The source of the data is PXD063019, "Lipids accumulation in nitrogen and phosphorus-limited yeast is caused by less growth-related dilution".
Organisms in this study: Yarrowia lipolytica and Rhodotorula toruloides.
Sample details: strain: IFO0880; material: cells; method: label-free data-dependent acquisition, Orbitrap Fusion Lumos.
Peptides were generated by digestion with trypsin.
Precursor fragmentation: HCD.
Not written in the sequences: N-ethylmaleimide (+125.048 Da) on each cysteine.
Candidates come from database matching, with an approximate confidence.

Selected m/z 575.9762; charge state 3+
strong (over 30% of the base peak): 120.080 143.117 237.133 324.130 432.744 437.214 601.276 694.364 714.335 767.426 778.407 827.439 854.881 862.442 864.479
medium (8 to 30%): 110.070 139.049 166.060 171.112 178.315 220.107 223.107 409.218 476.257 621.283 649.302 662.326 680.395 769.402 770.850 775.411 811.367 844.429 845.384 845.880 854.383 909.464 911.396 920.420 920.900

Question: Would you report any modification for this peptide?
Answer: No, nothing to report.

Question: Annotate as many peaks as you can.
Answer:
mz,ion
680.40,y6
767.43,y7
864.48,y8
432.74,y8²⁺
694.36,y13²⁺
778.41,y15²⁺
171.11,b2
476.26,b5
662.33,b7
775.41,b8
862.44,b9
769.40,y15-H2O²⁺
844.43,b9-H2O
143.12,a2
324.13,internal-HGE
437.21,internal-HGEL
110.07,imm. H
120.08,imm. F

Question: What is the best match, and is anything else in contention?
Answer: AVAPHGELSPSFSTVVK
Match probability: 99%

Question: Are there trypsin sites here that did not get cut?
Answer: Zero.